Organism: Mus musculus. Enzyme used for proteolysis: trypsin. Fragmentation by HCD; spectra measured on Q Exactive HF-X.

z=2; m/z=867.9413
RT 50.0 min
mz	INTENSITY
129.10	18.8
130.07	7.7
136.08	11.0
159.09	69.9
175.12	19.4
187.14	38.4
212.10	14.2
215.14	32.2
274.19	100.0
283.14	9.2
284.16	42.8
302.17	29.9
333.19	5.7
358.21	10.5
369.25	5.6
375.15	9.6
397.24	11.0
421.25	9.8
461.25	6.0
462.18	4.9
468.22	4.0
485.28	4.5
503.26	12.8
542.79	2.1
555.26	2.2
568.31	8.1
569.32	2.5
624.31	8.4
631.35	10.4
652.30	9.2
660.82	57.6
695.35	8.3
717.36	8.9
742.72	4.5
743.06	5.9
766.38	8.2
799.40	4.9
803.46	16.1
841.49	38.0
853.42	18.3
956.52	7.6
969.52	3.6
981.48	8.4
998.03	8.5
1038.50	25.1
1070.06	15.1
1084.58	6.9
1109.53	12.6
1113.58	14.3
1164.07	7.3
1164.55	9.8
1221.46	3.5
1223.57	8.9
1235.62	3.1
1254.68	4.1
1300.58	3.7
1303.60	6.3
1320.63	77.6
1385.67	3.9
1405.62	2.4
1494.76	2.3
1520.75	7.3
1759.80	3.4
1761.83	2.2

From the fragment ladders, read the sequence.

Precursor (2+) at m/z 867.9413: neutral mass 1733.868 Da.

y ladder, starting at 19.018 for water plus a proton, read from the C-terminus:
y1 175.12: +156.10 = R
y3 333.19: +158.07 = a gap that could be A + S, or G + T
y4 461.25: +128.06 = Q
y5 624.31: +163.06 = Y
y6 695.35: +71.04 = A
y7 766.38: +71.03 = A
y8 853.42: +87.04 = S
y9 981.48: +128.06 = Q
y10 1038.50: +57.02 = G
y11 1109.53: +71.03 = A
y12 1223.57: +114.04 = N
y13 1320.63: +97.06 = P
y15 1520.75: +200.12 = a gap that could be L/I + S, or T + V
Step from the final y ion to the whole peptide (MH+): 214.13 = a gap that could be L/I + T

The b ladder begins at 1.007 (a proton) and is read from the N-terminus:
b2 215.14: +214.13 = a gap that could be L/I + T
b3 302.17: +87.03 = S

The complement of y 1320.63 lies 113.08 from b 302.17: L/I

Sequence with mass gaps: <214.13>SLPNAGQSAAYQ<158.07>R. Read L as L or I.

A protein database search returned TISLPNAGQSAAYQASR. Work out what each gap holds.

214.13: TI, 214.132 by calculation
158.07: AS, 158.069 by calculation
Calculated mass 1733.870 Da; observed 1733.868 Da.

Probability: 0.99
Peaks accounted for: 175.12 y1+, 333.19 y3+, 461.25 y4+, 624.31 y5+, 695.35 y6+, 766.38 y7+, 853.42 y8+, 981.48 y9+, 1038.50 y10+, 1109.53 y11+, 1223.57 y12+, 1320.63 y13+, 660.82 y13++, 717.36 y14++, 1520.75 y15+, 215.14 b2+, 302.17 b3+, 1303.60 y13-NH3+, 652.30 y13-NH3++, 284.16 b3-H2O+, 397.24 b4-H2O+, 1385.67 b14-NH3+, 187.14 a2+, 212.10 internal PN, 283.14 internal PNA, 468.22 internal PNAGQ, 555.26 internal PNAGQS, 136.08 imm Y